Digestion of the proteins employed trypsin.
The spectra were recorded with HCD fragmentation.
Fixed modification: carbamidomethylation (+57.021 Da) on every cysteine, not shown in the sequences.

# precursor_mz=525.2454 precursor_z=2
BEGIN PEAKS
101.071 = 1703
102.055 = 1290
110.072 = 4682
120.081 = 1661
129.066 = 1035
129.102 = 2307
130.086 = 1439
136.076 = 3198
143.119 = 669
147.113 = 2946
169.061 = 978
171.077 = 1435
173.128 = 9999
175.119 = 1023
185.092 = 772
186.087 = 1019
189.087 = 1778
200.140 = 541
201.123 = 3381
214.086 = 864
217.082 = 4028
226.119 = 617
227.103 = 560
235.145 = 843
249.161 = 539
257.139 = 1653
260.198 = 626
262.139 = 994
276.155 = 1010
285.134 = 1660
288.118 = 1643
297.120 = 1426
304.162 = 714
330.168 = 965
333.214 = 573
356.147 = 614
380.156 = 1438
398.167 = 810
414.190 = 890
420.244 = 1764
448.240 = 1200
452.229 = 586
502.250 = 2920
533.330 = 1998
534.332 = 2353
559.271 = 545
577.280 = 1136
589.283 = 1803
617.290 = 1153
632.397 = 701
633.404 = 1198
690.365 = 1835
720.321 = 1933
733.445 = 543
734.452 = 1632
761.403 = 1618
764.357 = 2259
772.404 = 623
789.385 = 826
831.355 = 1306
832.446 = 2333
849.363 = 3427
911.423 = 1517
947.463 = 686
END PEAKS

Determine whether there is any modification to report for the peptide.
Nope.

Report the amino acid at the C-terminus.
Lysine, written K.

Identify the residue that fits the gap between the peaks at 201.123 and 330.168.
The peaks are 129.045 apart, matching glutamate (E) with residue mass 129.043.

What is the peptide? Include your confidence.
SLEMSPEEK
How sure: 0.99

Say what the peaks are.
y1 (147.113); y2 (276.155); y4 (502.250); y5 (589.283); y6 (720.321); y7 (849.363); b2 (201.123); b3 (330.168); y1-H2O (129.102); y1-NH3 (130.086); y7-H2O (831.355); a2 (173.128); int. PEE (356.147); Imm-E (102.055)
Likely co-fragmented peptide: EGQTVISSVK (2+), giving y3 (333.214); y4 (420.244); y5 (533.330); y6 (632.397); y7 (733.445)